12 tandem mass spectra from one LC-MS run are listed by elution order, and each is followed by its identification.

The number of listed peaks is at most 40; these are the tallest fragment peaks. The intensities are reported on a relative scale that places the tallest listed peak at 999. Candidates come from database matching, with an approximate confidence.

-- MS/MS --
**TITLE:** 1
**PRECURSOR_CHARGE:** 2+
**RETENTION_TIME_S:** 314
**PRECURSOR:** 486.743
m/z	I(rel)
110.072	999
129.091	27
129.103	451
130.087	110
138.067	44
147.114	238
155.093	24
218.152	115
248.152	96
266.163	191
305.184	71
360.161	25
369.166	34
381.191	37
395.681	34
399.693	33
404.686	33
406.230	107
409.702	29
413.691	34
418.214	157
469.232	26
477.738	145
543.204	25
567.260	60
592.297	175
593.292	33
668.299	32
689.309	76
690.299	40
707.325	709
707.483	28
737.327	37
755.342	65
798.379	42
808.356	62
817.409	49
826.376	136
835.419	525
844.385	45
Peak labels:
110.072,Imm-H
129.103,y1-H2O
130.087,y1-NH3
147.114,y1
218.152,y2
248.152,b2-H2O
266.163,b2
305.184,y3
369.166,b7-H2O(2+)
381.191,b3
404.686,b8-H2O(2+)
406.230,y4
409.702,y8-NH3(2+)
413.691,b8(2+)
418.214,y8(2+)
477.738,prec-H2O(2+)
567.260,b5
592.297,y6
668.299,b6
689.309,y7-H2O
690.299,y7-NH3
707.325,y7
737.327,b7-H2O
755.342,b7
798.379,a8
808.356,b8-H2O
817.409,y8-H2O
826.376,b8
835.419,y8
Best hit: HKDGETSAK
How sure: 99%
Could also be: none in contention

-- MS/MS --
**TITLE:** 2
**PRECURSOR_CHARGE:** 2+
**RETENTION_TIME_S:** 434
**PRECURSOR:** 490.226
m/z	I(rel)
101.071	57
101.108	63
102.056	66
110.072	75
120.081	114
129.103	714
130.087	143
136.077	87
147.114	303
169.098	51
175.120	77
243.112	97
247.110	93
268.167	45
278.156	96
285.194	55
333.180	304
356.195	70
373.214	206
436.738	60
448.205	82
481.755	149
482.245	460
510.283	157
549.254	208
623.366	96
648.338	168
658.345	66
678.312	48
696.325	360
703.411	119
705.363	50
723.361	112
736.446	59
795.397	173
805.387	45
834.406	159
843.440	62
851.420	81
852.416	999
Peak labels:
101.108,Imm-K
102.056,Imm-E
129.103,y1-H2O
130.087,y1-NH3
147.114,y1
373.214,y3
658.345,y6
805.387,y7
Best hit: SSM(+15.99)GLDPEK
How sure: 90%
Could also be: none in contention
Apparently also in the isolation window: KGVFTDGEK, charge 2, m/z 490.76; its peaks: b3 285.194, y3 333.180, y4 448.205, y5 549.254, b6 648.338, y6 696.325, y8 852.416

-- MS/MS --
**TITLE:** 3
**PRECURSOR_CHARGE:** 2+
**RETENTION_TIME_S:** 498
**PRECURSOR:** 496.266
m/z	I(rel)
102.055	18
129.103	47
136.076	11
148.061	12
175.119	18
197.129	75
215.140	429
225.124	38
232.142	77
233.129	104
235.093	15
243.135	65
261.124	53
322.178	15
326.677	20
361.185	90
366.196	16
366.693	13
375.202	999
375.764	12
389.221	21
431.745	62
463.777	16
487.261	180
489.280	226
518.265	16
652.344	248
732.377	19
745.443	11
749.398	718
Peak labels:
102.055,a1
136.076,Imm-Y
175.119,y1
215.140,a2
225.124,b2-H2O
232.142,y2
233.129,internal PY-CO
243.135,b2
261.124,internal PY
322.178,b3-H2O
326.677,y5(2+)
361.185,y3
366.196,y6-H2O(2+)
366.693,y6-NH3(2+)
375.202,y6(2+)
389.221,internal PYK
431.745,y7(2+)
487.261,prec-H2O(2+)
489.280,y4
518.265,internal PYKE
652.344,y5
732.377,y6-NH3
749.398,y6
Best hit: ELPYKEGR
How sure: 99%
Could also be: none in contention

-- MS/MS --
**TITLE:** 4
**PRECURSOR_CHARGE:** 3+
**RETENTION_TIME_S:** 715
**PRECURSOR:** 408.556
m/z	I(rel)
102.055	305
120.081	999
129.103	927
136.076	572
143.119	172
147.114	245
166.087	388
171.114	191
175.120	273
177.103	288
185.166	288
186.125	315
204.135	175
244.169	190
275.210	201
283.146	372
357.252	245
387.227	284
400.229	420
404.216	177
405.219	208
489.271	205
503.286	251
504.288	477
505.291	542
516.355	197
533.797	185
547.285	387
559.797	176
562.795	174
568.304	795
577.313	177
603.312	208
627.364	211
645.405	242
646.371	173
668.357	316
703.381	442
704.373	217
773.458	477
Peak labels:
102.055,Imm-E
120.081,Imm-F
129.103,y1-H2O
147.114,y1
275.210,y2
387.227,y7(2+)
516.355,y4
562.795,y10(2+)
645.405,y5
773.458,y7
Best hit: VM(+15.99)GFGAEIQKK
How sure: 99%
Could also be: none in contention

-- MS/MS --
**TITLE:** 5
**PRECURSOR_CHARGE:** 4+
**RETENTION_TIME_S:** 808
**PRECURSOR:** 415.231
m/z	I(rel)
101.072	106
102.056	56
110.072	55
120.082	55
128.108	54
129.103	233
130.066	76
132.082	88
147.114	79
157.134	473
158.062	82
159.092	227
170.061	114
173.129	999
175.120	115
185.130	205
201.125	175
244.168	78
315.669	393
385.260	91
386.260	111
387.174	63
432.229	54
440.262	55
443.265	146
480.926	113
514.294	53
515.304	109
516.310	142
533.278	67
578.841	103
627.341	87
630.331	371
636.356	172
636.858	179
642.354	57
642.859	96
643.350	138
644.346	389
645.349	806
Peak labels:
101.072,Imm-Q
102.056,Imm-E
129.103,y1-H2O
147.114,y1
159.092,Imm-W
173.129,a2
201.125,b2
443.265,y5
480.926,b13(3+)
578.841,y11(2+)
636.356,y12(2+)
636.858,y12(2+) iso1
Best hit: TVWDSQLKKEPGAAK
How sure: 90%
Could also be: none in contention

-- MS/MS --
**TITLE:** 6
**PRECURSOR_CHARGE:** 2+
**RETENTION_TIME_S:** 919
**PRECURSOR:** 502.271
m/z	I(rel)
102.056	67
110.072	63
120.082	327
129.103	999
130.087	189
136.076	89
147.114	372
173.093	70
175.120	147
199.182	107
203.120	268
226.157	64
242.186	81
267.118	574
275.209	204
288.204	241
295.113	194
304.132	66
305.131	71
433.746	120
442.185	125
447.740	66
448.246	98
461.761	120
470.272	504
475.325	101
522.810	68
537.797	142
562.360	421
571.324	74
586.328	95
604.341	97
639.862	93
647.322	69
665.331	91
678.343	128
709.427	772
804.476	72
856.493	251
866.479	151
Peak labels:
120.082,Imm-F
129.103,y1-H2O
130.087,y1-NH3
147.114,y1
242.186,internal LK
267.118,a2
275.209,y2
295.113,b2
442.185,b3
470.272,prec-CH4SO(2+)
475.325,y4
562.360,y5
665.331,b6-CH4SO
709.427,y6
856.493,y7
Best hit: M(+15.99)FFSSLKK
How sure: 99%
Could also be: none in contention

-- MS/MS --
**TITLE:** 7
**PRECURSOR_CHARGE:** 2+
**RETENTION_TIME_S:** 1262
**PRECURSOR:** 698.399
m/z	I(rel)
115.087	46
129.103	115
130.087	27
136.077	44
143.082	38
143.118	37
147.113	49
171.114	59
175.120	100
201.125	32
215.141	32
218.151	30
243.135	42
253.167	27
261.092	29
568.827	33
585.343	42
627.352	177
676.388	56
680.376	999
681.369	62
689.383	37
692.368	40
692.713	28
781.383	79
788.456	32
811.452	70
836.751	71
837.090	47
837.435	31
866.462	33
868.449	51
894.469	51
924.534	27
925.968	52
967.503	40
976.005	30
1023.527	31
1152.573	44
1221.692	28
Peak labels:
175.120,y1
253.167,b2-NH3
585.343,y5
689.383,prec-H2O(2+)
811.452,b7
924.534,b8
1221.692,b11
Best hit: IRTTLPELPAER
How sure: 85%
Could also be: anything else - 15%

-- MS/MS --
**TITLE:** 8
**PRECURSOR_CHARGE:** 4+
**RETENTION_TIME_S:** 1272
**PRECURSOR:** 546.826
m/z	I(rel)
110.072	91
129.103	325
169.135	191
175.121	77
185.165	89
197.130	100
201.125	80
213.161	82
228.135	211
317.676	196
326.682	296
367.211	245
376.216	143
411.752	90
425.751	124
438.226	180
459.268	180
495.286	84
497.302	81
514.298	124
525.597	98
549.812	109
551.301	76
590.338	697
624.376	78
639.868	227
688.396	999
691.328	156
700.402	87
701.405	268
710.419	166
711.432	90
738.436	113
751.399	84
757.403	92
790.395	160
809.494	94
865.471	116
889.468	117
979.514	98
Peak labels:
175.121,y1
459.268,y13(3+)
497.302,y9(2+)
590.338,y11(2+)
639.868,y12(2+)
688.396,y13(2+)
710.419,b7
738.436,y6
809.494,b8
Best hit: VSKPGLQVPVGEAAINPVPRR
How sure: 90%
Could also be: none in contention

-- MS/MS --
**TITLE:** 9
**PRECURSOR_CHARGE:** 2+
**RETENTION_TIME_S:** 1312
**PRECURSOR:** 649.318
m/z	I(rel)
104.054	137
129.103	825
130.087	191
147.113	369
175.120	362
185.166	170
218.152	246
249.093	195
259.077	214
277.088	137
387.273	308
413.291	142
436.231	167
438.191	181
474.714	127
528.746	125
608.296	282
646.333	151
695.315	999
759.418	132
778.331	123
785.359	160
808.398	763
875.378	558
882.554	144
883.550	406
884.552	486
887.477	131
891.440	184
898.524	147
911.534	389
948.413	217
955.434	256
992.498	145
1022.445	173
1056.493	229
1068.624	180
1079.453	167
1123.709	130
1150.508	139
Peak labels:
104.054,Imm-M
175.120,y1
436.231,y3
528.746,y9(2+)
695.315,y6
808.398,y7
891.440,y8-CH4SO
955.434,y8
1056.493,y9
Best hit: AGITM(+15.99)ISGDFNR
How sure: 99%
Could also be: none in contention

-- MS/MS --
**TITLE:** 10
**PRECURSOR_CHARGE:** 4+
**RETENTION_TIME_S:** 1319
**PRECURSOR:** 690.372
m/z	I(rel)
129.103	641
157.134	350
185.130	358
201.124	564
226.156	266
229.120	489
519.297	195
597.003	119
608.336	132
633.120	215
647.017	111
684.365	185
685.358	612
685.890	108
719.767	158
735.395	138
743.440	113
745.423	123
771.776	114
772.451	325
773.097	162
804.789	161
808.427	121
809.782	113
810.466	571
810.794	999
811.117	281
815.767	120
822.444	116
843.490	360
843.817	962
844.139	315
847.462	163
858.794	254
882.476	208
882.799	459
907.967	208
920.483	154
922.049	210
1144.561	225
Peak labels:
157.134,a2
185.130,b2
519.297,y4
597.003,y16(3+)
685.358,b13-H2O(2+)
815.767,y22(3+)
822.444,b23(3+)
847.462,y7
858.794,y23(3+)
882.476,y24(3+)
Best hit: LAEELNGKDFGGRPLTVNEAKPKQF
How sure: 90%
Could also be: none in contention

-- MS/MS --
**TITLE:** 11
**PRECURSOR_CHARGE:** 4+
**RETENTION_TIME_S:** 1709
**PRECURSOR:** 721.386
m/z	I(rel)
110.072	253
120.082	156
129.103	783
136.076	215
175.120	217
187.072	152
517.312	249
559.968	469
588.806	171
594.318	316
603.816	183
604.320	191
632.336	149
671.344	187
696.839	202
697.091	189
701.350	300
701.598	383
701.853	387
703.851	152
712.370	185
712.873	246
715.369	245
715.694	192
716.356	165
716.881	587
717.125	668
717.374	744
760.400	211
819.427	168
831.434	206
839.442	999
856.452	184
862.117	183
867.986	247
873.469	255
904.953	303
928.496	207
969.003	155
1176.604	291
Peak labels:
110.072,Imm-H
136.076,Imm-Y
175.120,y1
187.072,b2
517.312,y4
559.968,y14(3+)
594.318,b10-H2O(2+)
632.336,y5
716.356,b12(2+)
716.881,prec-H2O(4+)
717.125,prec-NH3(4+)
717.374,y12-H2O(2+)
760.400,y6
839.442,y14(2+)
856.452,y7-NH3
873.469,y7
904.953,y15(2+)
928.496,b8-H2O
969.003,y16(2+)
Best hit: EGIQNKLYKMPENAQHKLQDTLQR
How sure: 90%
Could also be: none in contention

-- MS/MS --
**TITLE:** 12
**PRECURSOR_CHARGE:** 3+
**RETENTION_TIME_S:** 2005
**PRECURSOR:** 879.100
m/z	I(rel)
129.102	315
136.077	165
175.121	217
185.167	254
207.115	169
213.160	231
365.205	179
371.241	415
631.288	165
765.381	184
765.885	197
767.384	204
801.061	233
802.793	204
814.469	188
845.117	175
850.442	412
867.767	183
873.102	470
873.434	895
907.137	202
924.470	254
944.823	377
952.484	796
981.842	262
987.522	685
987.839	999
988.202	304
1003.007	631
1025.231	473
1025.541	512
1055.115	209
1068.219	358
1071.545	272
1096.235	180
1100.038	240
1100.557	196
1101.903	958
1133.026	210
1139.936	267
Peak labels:
175.121,y1
207.115,a2
365.205,y6(2+)
371.241,y3
631.288,b6
765.381,y13(2+)
765.885,y13(2+) iso1
767.384,y21(3+)
801.061,y22(3+)
850.442,y15(2+)
873.102,prec-H2O(3+)
873.434,prec-NH3(3+)
924.470,y8-NH3
952.484,y17(2+)
1003.007,y18(2+)
1071.545,y19(2+)
1100.038,y20(2+)
1133.026,b21(2+)
Best hit: SFTTGHTGFGLPFASWPDRSDVPR
How sure: 90%
Could also be: none in contention

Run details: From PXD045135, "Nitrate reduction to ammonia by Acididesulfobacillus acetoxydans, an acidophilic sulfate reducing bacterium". In terms of species, the sample is from Acididesulfobacillus acetoxydans. Sample details: strain: DSM 29876; material: cells; medium: anoxic basal medium with glycerol and yeast extract; time: mid-exponential phase; treatment: sulfate as electron acceptor (20 mM sulfate). Cleaved with trypsin. Fragmentation by HCD; spectra measured on Orbitrap Exploris 480.